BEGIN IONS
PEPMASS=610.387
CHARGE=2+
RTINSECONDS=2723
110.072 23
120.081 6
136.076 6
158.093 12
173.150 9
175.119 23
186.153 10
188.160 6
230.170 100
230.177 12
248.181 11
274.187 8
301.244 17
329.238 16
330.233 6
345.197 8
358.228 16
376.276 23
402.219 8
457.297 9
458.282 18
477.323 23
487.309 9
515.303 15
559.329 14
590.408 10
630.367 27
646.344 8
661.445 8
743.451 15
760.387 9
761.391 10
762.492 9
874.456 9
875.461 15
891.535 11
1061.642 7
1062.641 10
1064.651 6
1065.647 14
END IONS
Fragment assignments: 230.170: cleaved tag | 630.367: b4 | 376.276: y1 | 477.323: y2 | 458.282: b2 | 301.244: a1 | 329.238: b1 | 743.451: b5 | 559.329: b3 | 891.535: y6 | 590.408: y3 | 762.492: y5 | 661.445: y4
Putative IDs: {"(tmt)-VETAITK(tmt)": "99%"}
Modified residues: a TMT 6/10/11-plex tag on the N-terminus and a TMT 6/10/11-plex tag on K7
Chemical formula: C49[13C]8H100N10[15N]2O16
Monoisotopic mass: 1218.7589 Da
Share of listed intensity explained: 50%
Backbone bonds with an ion: 6 of 6
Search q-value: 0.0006
Taxon: Homo sapiens
Measured neutral mass: 1218.759 Da

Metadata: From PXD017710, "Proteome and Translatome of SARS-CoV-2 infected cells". Material from Homo sapiens was analysed. The sample: run type: fraction series; material: cells; fraction: 4. For digestion, trypsin was used. Fragmentation: HCD; instrument: Q Exactive HF.